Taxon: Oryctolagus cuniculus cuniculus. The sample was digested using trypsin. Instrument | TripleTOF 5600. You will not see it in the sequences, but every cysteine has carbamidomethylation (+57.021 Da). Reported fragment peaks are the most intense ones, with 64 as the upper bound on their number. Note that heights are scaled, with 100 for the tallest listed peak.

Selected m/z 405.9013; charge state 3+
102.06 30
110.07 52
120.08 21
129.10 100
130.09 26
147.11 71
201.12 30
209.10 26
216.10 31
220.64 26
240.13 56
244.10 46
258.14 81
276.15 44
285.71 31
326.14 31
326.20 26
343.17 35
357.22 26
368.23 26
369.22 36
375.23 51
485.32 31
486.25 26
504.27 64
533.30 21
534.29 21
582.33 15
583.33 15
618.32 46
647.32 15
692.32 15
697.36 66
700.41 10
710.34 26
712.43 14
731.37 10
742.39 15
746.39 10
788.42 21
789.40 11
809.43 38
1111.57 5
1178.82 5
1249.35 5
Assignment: KKEVINEVEK
ID confidence: near certain
PTMs: none
Calculated mass: 1214.6871 Da
Matched intensity: 45%
Backbone bonds with an ion: 7 of 9
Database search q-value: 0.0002
Measured neutral mass: 1214.682 Da
Peak annotations:
m/z 102.06: imm(E)
m/z 129.10: b2++
m/z 130.09: y1-NH3
m/z 147.11: y1
m/z 258.14: y2-H2O
m/z 276.15: y2
m/z 357.22: y3-H2O
m/z 368.23: b3-H2O
m/z 375.23: y3
m/z 485.32: b4
m/z 486.25: y4-H2O
m/z 504.27: y4
m/z 618.32: y5
m/z 712.43: b6